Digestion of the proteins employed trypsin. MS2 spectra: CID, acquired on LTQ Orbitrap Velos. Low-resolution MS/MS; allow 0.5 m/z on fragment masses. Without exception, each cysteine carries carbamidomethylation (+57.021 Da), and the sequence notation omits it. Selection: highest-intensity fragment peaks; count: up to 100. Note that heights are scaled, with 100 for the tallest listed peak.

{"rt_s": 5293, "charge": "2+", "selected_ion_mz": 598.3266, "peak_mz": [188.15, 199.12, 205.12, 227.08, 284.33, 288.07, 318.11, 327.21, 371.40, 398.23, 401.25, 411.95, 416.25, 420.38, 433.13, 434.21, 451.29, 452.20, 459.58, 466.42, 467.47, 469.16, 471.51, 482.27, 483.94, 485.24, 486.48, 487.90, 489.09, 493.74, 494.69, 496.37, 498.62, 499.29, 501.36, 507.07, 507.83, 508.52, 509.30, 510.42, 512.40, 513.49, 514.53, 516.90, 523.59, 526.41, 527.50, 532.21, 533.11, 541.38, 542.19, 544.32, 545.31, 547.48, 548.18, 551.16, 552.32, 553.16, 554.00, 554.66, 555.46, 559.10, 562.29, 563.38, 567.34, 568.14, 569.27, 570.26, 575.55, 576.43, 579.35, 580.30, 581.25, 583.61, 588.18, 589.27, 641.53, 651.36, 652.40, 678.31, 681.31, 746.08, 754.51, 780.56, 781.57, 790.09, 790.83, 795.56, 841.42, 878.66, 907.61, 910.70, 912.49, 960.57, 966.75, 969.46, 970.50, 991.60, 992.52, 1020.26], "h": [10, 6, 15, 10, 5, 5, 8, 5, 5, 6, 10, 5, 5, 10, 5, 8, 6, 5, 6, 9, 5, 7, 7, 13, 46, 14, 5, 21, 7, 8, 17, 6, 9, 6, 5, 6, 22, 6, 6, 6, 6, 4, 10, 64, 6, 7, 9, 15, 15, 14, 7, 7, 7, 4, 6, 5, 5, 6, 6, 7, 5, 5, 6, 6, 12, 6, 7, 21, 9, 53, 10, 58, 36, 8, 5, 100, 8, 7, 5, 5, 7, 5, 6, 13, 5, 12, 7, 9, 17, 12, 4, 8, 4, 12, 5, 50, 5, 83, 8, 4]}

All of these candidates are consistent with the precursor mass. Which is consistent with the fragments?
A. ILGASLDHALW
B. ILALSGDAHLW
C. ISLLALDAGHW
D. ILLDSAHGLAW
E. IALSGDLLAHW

Best fit: A
Ion types: b and y; matched: 16 for A, 13 for B, 5 for C, 10 for D and 6 for E.

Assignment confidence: 99%
Matched peaks: a2 (199.12) | y1 (205.12) | b2 (227.08) | b3 (284.33) | y2 (318.11) | a4 (327.21) | y9²⁺ (485.24) | y4 (526.41) | parent-H2O²⁺ (589.27) | y7 (841.42) | y8 (912.49) | y9 (969.46) | y9+i (970.50) | b10 (991.60) | b10+i (992.52)